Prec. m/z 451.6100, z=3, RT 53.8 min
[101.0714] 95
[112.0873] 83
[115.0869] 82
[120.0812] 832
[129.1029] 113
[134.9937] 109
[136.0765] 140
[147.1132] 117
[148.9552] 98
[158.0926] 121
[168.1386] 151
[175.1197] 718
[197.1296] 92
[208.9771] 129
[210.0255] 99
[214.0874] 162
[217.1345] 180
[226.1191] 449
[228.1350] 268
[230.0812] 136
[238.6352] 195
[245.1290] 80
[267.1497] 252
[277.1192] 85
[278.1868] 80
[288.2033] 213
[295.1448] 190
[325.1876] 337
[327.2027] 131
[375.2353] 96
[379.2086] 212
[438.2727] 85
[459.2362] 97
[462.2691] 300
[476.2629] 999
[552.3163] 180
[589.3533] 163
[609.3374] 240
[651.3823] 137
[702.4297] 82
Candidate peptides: {"LNVPQVLLPFGR": 0.90}
Mods: none; Matched intensity: 66%; From protein: Nuclear pore membrane glycoprotein 210-like (NUP210L, Q5VU65); Protein positions: 39-50; Measured neutral mass: 1351.808 Da; Stretches of unproven order: L1-N2, P4-Q5, F10-G11
Ions assigned:
  101.0714 Q immonium
  112.0873 R-NH3 immonium
  120.0812 F immonium
  158.0926 y(1)-NH3
  175.1197 y(1)
  197.1296 int. VP
  217.1345 int. PF-CO
  226.1191 int. PQ
  228.1350 b(2)
  238.6352 y(4)++
  245.1290 int. PF
  325.1876 int. VPQ
  327.2027 b(3)
  379.2086 y(3)
  438.2727 int. PQVL
  459.2362 y(4)-NH3
  476.2629 y(4)
  552.3163 b(5)
  589.3533 y(5)
  651.3823 b(6)
  702.4297 y(6)

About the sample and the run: The specimen is from Homo sapiens. Experimental condition: material: ejaculated spermatozoa. Proteins were proteolysed with trypsin. Fragmented by HCD.